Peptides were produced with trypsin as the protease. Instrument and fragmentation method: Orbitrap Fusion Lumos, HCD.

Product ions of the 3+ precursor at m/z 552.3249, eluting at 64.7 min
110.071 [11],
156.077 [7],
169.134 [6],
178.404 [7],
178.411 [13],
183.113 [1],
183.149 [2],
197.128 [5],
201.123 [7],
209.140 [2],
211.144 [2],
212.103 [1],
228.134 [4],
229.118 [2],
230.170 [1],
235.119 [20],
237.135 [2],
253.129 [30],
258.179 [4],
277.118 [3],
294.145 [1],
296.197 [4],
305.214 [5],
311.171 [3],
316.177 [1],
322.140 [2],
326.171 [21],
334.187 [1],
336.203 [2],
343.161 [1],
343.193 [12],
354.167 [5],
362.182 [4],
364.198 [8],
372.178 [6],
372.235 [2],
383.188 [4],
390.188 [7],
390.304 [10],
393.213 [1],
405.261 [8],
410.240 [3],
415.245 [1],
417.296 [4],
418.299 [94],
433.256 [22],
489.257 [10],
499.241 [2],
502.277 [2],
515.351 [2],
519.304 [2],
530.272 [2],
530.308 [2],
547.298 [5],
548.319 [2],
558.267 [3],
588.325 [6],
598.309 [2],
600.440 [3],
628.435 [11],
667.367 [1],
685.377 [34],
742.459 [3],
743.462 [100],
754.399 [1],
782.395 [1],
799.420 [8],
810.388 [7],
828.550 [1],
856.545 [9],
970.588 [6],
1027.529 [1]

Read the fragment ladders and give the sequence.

In neutral form, the 3+ precursor at m/z 552.3249 has a mass of 1653.953 Da.

y series, reading in from the C-terminus, initial value water plus a proton (19.018):
y1 156.077: +137.059 = H
y2 253.129: +97.052 = P
y3 390.188: +137.059 = H
y4 489.257: +99.069 = V
y5 588.325: +99.068 = V
y6 685.377: +97.052 = P
y7 799.420: +114.043 = N
y9 1027.529: +228.109 = a gap consistent with D + L/I, or E + V, or M + P
From: last y ion; to: whole peptide (MH+); difference: 627.43 = residues left unassigned

The b series is read from the N-terminus and starts from a proton (1.007):
b1 418.299: +417.292 = L/I with the terminal +304.21
b2 515.351: +97.052 = P
b3 628.435: +113.084 = L/I
b4 743.462: +115.027 = D
b5 856.545: +113.083 = L/I
b6 970.588: +114.043 = N

Match: [TMTpro]-LPLDINPVVHPH, calculated mass 1653.953 Da. Telling L from I takes more than these masses.

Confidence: 0.99
Labelled peaks:
156.08,y(1)
253.13,y(2)
390.19,y(3)
489.26,y(4)
588.33,y(5)
685.38,y(6)
343.19,y(6)^2
799.42,y(7)
1027.53,y(9)
418.30,b(1)
515.35,b(2)
628.44,b(3)
743.46,b(4)
856.55,b(5)
970.59,b(6)
235.12,y(2)-18
372.18,y(3)-18
782.40,y(7)-17
390.30,a(1)
600.44,a(3)
828.55,a(5)
169.13,int PV-28
183.15,int PL-28
197.13,int PV
201.12,int LD-28
209.14,int VH-28
211.14,int PL
212.10,int NP
228.13,int IN
229.12,int LD
237.14,int VH
296.20,int PVV
311.17,int NPV
326.17,int PLD
334.19,int VHP
336.20,int VVH
343.16,int DIN
410.24,int NPVV
433.26,int PVVH
530.31,int PVVHP
110.07,imm. H
305.21,cleaved tag